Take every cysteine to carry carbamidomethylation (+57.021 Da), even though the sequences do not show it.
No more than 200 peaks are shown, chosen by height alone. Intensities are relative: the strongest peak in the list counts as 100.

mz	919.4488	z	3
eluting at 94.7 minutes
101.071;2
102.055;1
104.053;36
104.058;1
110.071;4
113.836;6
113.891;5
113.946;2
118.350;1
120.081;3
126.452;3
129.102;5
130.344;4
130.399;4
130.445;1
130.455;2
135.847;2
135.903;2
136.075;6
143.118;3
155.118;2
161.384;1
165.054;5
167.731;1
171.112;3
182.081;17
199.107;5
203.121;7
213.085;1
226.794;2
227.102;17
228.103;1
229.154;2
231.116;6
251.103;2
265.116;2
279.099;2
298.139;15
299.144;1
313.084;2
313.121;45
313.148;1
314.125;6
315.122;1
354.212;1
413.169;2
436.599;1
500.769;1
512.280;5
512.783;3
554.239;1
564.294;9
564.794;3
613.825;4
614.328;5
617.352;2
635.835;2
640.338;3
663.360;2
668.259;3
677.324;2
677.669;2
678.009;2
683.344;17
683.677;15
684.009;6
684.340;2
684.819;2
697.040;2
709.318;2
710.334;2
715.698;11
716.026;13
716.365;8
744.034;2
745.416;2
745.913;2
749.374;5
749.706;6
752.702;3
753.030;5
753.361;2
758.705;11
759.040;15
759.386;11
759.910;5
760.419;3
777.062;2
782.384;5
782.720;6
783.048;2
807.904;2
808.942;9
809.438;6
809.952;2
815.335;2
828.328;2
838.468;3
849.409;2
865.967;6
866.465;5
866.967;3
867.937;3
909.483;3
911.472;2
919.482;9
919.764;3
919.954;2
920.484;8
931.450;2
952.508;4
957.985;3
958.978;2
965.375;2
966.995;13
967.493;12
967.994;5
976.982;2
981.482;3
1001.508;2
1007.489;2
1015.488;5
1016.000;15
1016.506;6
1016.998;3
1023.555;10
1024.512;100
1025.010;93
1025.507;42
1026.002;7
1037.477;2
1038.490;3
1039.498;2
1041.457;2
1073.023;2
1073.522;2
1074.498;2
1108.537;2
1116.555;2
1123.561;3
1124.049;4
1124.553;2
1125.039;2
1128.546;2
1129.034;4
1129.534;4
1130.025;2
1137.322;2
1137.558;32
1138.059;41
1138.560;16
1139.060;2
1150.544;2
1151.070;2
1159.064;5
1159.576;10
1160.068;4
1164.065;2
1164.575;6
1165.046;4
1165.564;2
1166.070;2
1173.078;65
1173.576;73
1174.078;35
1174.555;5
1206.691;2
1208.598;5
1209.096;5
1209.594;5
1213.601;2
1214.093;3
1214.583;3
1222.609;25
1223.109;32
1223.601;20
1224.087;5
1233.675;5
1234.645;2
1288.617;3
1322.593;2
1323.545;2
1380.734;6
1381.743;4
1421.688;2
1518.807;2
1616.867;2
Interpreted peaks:
102.055	imm. E
104.053	imm. M
110.071	imm. H
120.081	imm. F
136.075	imm. Y
171.112	a2
182.081	y1
199.107	b2
203.121	internal VM-CO
213.085	internal DP
227.102	internal PE
228.103	internal PE iso1
231.116	internal VM
298.139	internal PEA
299.144	internal PEA iso1
313.121	y2
314.125	y2 iso1
512.280	b10++
512.783	b10++ iso1
617.352	b12++
640.338	b6
709.318	y6
808.942	b15++
809.438	b15++ iso1
838.468	b8
865.967	b16++
866.465	b16++ iso1
866.967	b16++ iso2
909.483	b17++
952.508	b9
957.985	b18-H2O++
966.995	b18++
967.493	b18++ iso1
967.994	b18++ iso2
1016.000	b19-NH3++
1016.506	b19-NH3++ iso1
1023.555	b10
1024.512	b19++
1025.010	b19++ iso1
1025.507	b19++ iso2
1026.002	b19++ iso3
1073.023	b20++
1073.522	b20++ iso1
1128.546	b21-H2O++
1129.034	b21-NH3++
1129.534	b21-NH3++ iso1
1137.558	b21++
1138.059	b21++ iso1
1138.560	b21++ iso2
1139.060	b21++ iso3
1164.065	b22-H2O++
1164.575	b22-H2O++ iso1
1173.078	b22++
1173.576	b22++ iso1
1174.078	b22++ iso2
1213.601	b23-H2O++
1214.093	b23-H2O++ iso1
1222.609	b23++
1223.109	b23++ iso1
1223.601	b23++ iso2
1616.867	b15
Call: PTDVARVVNAPIFHVNSDDPEAVMY - 0.99
Modifications: none | Elemental formula: C122H186N32O39S | Calculated mass: 2755.3276 Da | Protein: 2-oxoglutarate dehydrogenase complex component E1 (OGDH, Q02218)

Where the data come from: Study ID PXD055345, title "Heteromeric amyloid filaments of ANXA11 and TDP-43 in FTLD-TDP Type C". Source species: Homo sapiens. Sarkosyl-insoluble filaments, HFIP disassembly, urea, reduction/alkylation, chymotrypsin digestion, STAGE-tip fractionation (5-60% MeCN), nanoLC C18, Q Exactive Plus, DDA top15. Recorded for this sample: material: prefrontal cortex, sarkosyl-insoluble filament extract; clinical group: FTLD-TDP type C; extract: sarkosyl-insoluble, chymotrypsin digest; fraction: 5. Proteins were proteolysed with chymotrypsin. The instrument was Q Exactive Plus, and the fragmentation method was HCD.